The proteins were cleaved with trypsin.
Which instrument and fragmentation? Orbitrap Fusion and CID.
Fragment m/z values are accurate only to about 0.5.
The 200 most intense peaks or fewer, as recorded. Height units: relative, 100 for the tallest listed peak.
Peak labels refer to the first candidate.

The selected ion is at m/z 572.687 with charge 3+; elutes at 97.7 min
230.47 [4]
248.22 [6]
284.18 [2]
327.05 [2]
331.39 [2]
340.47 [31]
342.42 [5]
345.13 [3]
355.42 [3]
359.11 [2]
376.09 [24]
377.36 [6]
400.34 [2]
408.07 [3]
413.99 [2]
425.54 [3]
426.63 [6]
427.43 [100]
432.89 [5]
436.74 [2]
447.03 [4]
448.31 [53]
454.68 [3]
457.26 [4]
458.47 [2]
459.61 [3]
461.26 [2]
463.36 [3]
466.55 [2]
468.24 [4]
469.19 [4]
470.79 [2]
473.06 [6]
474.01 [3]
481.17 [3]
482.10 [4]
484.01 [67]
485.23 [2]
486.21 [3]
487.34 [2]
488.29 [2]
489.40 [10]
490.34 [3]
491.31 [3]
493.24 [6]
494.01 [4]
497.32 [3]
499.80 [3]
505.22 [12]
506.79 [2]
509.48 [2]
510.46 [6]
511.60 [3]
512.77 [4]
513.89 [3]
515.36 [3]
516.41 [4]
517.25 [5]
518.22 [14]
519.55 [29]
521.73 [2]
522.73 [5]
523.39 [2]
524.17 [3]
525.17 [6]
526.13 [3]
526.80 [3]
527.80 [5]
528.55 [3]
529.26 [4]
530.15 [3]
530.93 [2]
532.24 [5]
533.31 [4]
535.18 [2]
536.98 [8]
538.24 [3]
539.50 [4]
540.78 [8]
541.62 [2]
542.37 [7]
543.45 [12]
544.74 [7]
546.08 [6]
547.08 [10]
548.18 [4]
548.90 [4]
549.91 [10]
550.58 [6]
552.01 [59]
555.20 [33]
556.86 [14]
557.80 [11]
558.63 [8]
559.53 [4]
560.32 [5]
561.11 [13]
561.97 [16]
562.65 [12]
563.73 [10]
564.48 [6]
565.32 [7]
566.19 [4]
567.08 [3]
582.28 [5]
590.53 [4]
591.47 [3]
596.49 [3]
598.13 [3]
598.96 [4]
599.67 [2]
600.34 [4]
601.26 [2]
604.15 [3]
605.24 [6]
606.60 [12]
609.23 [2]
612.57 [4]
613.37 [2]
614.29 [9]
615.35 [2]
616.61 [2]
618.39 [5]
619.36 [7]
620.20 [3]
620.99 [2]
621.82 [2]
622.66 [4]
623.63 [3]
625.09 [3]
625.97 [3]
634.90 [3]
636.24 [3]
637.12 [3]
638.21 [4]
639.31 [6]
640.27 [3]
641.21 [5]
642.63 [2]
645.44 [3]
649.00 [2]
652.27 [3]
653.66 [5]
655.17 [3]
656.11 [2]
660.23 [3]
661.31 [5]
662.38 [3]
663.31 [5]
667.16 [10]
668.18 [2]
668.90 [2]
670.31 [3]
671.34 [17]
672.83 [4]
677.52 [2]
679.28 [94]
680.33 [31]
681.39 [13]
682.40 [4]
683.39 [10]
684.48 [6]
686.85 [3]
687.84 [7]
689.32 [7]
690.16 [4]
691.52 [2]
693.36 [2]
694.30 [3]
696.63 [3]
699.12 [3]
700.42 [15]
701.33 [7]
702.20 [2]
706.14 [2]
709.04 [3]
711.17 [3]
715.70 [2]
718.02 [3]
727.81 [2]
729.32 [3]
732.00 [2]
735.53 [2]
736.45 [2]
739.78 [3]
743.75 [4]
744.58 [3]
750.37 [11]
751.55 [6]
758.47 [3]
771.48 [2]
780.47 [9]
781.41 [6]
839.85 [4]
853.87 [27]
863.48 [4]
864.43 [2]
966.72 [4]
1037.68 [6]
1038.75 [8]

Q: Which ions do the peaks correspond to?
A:
mz,ion
468.24,y4
582.28,y6 +GG
679.28,y7 +P
340.47,y7++
750.37,y8 +A
376.09,y8++
863.48,y9 +L
683.39,b4
427.43,b5++ +K[+42.0106]
484.01,b6++ +L
1037.68,b7 +A
519.55,b7++
680.33,y7 iso1
751.55,y8 iso1
864.43,y9 iso1

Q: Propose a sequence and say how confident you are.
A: [+229.1629]-LNILK[+42.0106]LAPGGHVGR
Conf.: confident

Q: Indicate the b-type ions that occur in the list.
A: b4, b5, b6 and b7.

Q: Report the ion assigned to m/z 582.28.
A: m/z 582.28 is labelled y6, which refers to the last 6 residues (GGHVGR), charge 1+.

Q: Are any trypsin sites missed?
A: Zero.

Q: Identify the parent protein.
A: Large ribosomal subunit protein uL4 (RPL4, P36578), residues 235 to 248.